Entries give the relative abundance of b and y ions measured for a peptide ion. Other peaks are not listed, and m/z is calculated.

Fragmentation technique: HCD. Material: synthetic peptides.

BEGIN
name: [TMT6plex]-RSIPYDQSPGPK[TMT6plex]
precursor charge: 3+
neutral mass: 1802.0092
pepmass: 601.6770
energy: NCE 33
#m/z | RA (%) | Annotation
237.1679 | 11 | y2²⁺
265.6786 | 2 | y3²⁺
293.6974 | 3 | b3²⁺
314.2050 | 53 | y4²⁺
342.2237 | 3 | b4²⁺
357.7210 | 7 | y5²⁺
376.2757 | 6 | y1
386.2713 | 1 | b1
423.7554 | 3 | b5²⁺
473.3285 | 27 | y2
481.2689 | 100 | b6²⁺
530.3500 | 30 | y3
545.2982 | 38 | b7²⁺
586.3874 | 5 | b3
588.8141 | 60 | b8²⁺
627.4027 | 72 | y4
637.3406 | 2 | b9²⁺
665.8513 | 6 | b10²⁺
714.4348 | 10 | y5
842.4933 | 8 | y6
846.5035 | 1 | b5
961.5305 | 6 | b6
1089.5890 | 3 | b7
1176.6211 | 7 | b8
END

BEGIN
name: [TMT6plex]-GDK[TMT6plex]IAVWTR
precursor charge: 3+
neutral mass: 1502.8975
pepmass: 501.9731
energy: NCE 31
#m/z | RA (%) | Annotation
175.1190 | 63 | y1
276.1666 | 3 | y2
287.1917 | 2 | b1
380.2419 | 14 | b3²⁺
402.2186 | 32 | b2
436.7839 | 15 | b4²⁺
462.2459 | 5 | y3
472.3025 | 45 | b5²⁺
521.8367 | 100 | b6²⁺
551.8503 | 56 | y7²⁺
561.3143 | 5 | y4
609.3638 | 4 | y8²⁺
614.8763 | 52 | b7²⁺
632.3515 | 10 | y5
665.4002 | 55 | b8²⁺
745.4355 | 7 | y6
1042.6661 | 3 | b6
END

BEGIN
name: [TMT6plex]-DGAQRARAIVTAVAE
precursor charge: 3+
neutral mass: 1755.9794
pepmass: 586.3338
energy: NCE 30
#m/z | RA (%) | Annotation
148.0604 | 60 | y1
219.0975 | 100 | y2
318.1660 | 5 | y3
345.1971 | 14 | b1
379.2113 | 7 | b5²⁺
492.7805 | 5 | b7²⁺
634.3752 | 2 | b10²⁺
684.8991 | 7 | b11²⁺
706.9020 | 21 | y14²⁺
720.4177 | 60 | b12²⁺
769.9518 | 60 | b13²⁺
805.4704 | 23 | b14²⁺
END

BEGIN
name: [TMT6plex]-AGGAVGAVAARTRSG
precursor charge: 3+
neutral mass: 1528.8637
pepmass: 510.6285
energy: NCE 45
#m/z | RA (%) | Annotation
301.2073 | 8 | b1
319.1725 | 5 | y3
324.1828 | 3 | y6²⁺
358.2288 | 4 | b2
359.7014 | 3 | y7²⁺
409.2356 | 3 | y8²⁺
415.2502 | 38 | b3
420.2201 | 12 | y4
473.2649 | 4 | y10²⁺
486.2874 | 100 | b4
522.7991 | 3 | y11²⁺
585.3558 | 17 | b5
586.8284 | 4 | y13²⁺
615.3391 | 10 | y14²⁺
642.3773 | 65 | b6
713.4144 | 32 | b7
718.3954 | 6 | y7
883.5199 | 2 | b9
888.5010 | 4 | y9
945.5225 | 10 | y10
1044.5908 | 3 | y11
END

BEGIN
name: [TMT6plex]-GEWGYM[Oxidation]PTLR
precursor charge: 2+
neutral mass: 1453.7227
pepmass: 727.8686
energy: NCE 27
#m/z | RA (%) | Annotation
175.1190 | 100 | y1
287.1917 | 19 | b1
288.2030 | 18 | y2
389.2507 | 5 | y3
416.2343 | 97 | b2
486.3035 | 33 | y4
602.3136 | 34 | b3
633.3389 | 6 | y5
659.3350 | 28 | b4
796.4022 | 5 | y6
822.3984 | 67 | b5
853.4236 | 18 | y7
969.4338 | 53 | b6
1039.5029 | 24 | y8
1168.5455 | 8 | y9
1280.6183 | 13 | b9
END

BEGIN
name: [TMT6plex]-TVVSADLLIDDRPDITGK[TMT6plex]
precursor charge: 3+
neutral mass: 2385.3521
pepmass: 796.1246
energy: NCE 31
#m/z | RA (%) | Annotation
331.2179 | 12 | b1
376.2757 | 8 | y1
430.2863 | 12 | b2
433.2972 | 5 | y2
508.3085 | 51 | y7²⁺
529.3547 | 12 | b3
534.3448 | 8 | y3
565.8220 | 100 | y8²⁺
616.3867 | 5 | b4
623.3354 | 4 | y9²⁺
647.4290 | 33 | y4
679.8775 | 2 | y10²⁺
687.4238 | 3 | b5
736.4196 | 3 | y11²⁺
762.4559 | 3 | y5
764.4326 | 19 | b12²⁺
792.9615 | 34 | y12²⁺
802.4508 | 26 | b6
850.4750 | 4 | y13²⁺
859.5087 | 21 | y6
870.4725 | 45 | b14²⁺
885.9936 | 4 | y14²⁺
915.5349 | 11 | b7
927.0145 | 3 | b15²⁺
929.5096 | 16 | y15²⁺
977.5383 | 2 | b16²⁺
979.0438 | 15 | y16²⁺
1006.0491 | 1 | b17²⁺
1028.6189 | 21 | b8
1130.6367 | 3 | y8
1141.7030 | 4 | b9
1256.7300 | 26 | b10
1371.7568 | 10 | b11
END

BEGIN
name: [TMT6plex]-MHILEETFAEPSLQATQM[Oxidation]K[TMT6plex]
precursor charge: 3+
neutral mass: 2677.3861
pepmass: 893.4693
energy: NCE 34
#m/z | RA (%) | Annotation
376.2757 | 62 | y1
427.2438 | 29 | b5²⁺
491.7651 | 79 | b6²⁺
498.2696 | 79 | b2
523.3112 | 23 | y2
542.2889 | 100 | b7²⁺
611.3537 | 90 | b3
615.8231 | 27 | b8²⁺
624.8446 | 21 | y9²⁺
651.3417 | 29 | b9²⁺
724.4377 | 77 | b4
752.4174 | 75 | y4
823.4545 | 77 | y5
853.4803 | 50 | b5
951.5131 | 19 | y6
982.5229 | 25 | b6
1083.5706 | 25 | b7
1230.6390 | 21 | b8
1248.6819 | 23 | y9
1301.6761 | 29 | b9
1430.7188 | 48 | b10
END

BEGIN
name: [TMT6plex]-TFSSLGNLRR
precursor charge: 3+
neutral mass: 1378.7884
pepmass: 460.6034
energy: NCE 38
#m/z | RA (%) | Annotation
175.1190 | 100 | y1
222.6557 | 7 | y3²⁺
279.6772 | 5 | y4²⁺
308.1879 | 13 | y5²⁺
331.2201 | 32 | y2
364.7299 | 11 | y6²⁺
408.2459 | 9 | y7²⁺
451.7620 | 13 | y8²⁺
478.2863 | 34 | b2
558.3470 | 5 | y4
565.3184 | 43 | b3
603.3456 | 23 | b9²⁺
615.3685 | 13 | y5
652.3503 | 67 | b4
728.4526 | 7 | y6
765.4344 | 6 | b5
815.4846 | 3 | y7
822.4559 | 7 | b6
902.5167 | 3 | y8
936.4988 | 6 | b7
1049.5851 | 3 | y9
END

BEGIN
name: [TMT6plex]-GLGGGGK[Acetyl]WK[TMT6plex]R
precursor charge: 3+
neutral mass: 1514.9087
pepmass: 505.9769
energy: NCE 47
#m/z | RA (%) | Annotation
175.1190 | 100 | y1
266.6920 | 2 | y2²⁺
287.1917 | 60 | b1
359.7317 | 3 | y3²⁺
400.2757 | 26 | b2
457.2972 | 21 | b3
492.7769 | 1 | b8²⁺
501.8059 | 2 | y6²⁺
514.3187 | 18 | b4
530.3167 | 3 | y7²⁺
532.3768 | 2 | y2
558.8274 | 8 | y8²⁺
571.3401 | 17 | b5
615.3694 | 3 | y9²⁺
628.3616 | 18 | b6
798.4671 | 14 | b7
984.5464 | 2 | b8
1002.6046 | 4 | y6
1059.6261 | 2 | y7
1116.6476 | 4 | y8
END

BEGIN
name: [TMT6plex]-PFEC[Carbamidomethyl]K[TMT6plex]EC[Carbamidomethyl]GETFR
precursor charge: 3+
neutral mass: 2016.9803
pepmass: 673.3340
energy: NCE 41
#m/z | RA (%) | Annotation
175.1190 | 100 | y1
322.1874 | 24 | y2
327.2230 | 2 | b1
423.2350 | 38 | y3
474.2914 | 21 | b2
560.8149 | 19 | b5²⁺
603.3340 | 32 | b3
625.3362 | 24 | b6²⁺
628.3188 | 6 | y8²⁺
705.3515 | 11 | b7²⁺
708.3341 | 15 | y9²⁺
733.8622 | 16 | b8²⁺
763.3646 | 13 | b4
769.3298 | 39 | y6
772.8554 | 13 | y10²⁺
798.3835 | 31 | b9²⁺
846.3896 | 9 | y11²⁺
848.9074 | 5 | b10²⁺
898.3723 | 20 | y7
922.4416 | 27 | b11²⁺
1255.6302 | 4 | y8
1415.6609 | 6 | y9
1544.7035 | 5 | y10
1691.7719 | 8 | y11
END

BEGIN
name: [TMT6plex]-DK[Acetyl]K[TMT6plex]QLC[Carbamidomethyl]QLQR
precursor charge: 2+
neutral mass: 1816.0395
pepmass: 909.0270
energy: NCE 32
#m/z | RA (%) | Annotation
175.1190 | 30 | y1
303.1775 | 5 | y2
345.1971 | 17 | b1
416.2616 | 4 | y3
515.3027 | 6 | b2
544.3202 | 6 | y4
557.3552 | 5 | b5²⁺
637.3705 | 7 | b6²⁺
651.8793 | 6 | y8²⁺
701.3998 | 26 | b7²⁺
704.3508 | 10 | y5
736.9321 | 100 | y9²⁺
757.9419 | 14 | b8²⁺
817.4349 | 6 | y6
821.9712 | 17 | b9²⁺
872.5605 | 9 | b3
945.4935 | 9 | y7
1000.6191 | 7 | b4
1113.7032 | 6 | b5
1273.7339 | 3 | b6
1302.7513 | 4 | y8
1401.7925 | 5 | b7
1472.8569 | 8 | y9
1514.8765 | 3 | b8
END

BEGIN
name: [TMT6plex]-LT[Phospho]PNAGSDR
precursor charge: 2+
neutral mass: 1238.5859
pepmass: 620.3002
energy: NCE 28
#m/z | RA (%) | Annotation
175.1190 | 17 | y1
343.2543 | 6 | b1
434.1994 | 3 | y4
505.2365 | 3 | y5
524.2683 | 30 | b2
716.3322 | 100 | y7
735.3640 | 2 | b4
806.4011 | 2 | b5
1065.4816 | 5 | b8
END